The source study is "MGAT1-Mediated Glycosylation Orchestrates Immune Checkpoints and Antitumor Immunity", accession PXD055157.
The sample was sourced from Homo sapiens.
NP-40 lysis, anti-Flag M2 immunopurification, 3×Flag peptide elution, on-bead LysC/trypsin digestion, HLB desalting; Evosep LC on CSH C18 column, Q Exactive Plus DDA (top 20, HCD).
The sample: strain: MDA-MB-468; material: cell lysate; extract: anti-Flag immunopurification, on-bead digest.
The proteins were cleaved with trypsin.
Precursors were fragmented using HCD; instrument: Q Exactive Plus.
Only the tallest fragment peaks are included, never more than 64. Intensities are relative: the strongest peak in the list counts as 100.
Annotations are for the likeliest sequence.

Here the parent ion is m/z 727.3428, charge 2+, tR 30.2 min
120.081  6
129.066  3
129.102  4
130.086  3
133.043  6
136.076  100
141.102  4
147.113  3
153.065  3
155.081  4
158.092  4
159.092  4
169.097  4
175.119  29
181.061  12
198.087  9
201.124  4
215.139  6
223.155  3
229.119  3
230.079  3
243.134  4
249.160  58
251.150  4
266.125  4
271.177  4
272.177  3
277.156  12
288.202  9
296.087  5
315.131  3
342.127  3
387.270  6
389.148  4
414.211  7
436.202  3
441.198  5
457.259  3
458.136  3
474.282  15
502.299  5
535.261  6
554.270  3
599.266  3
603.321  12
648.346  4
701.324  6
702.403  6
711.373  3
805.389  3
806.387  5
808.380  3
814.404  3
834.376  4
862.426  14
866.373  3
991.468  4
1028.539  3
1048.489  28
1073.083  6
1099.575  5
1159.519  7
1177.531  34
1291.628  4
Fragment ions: y1 175.119, y2 288.202, y3 474.282, y4 603.321, y6 862.426, y7 991.468, y8 1048.489, y9 1177.531, b2 277.156, y1-NH3 158.092, y2-NH3 271.177, y3-NH3 457.259, y9-H2O 1159.519, a2 249.160, VE-CO internal 201.124, LE-CO internal 215.139, VE internal 229.119, LE internal 243.134, EC(+57.02)V internal 389.148, imm. C(cam) 133.043, imm. Y 136.076, imm. W 159.092
Call: YLEGEC(+57.02)VEWLR
Estimated confidence: 0.99
PTMs: carbamidomethylation on C6 | Elemental formula: C65H96N16O20S | Monoisotopic mass: 1452.6708 Da | Explained intensity: 67% | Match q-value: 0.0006 | From protein: HLA class I histocompatibility antigen, B alpha chain (HLA-B, P01889) | Position in protein: 183-193 | Precursor neutral mass: 1452.671 Da | Specificity: one end was not made by the enzyme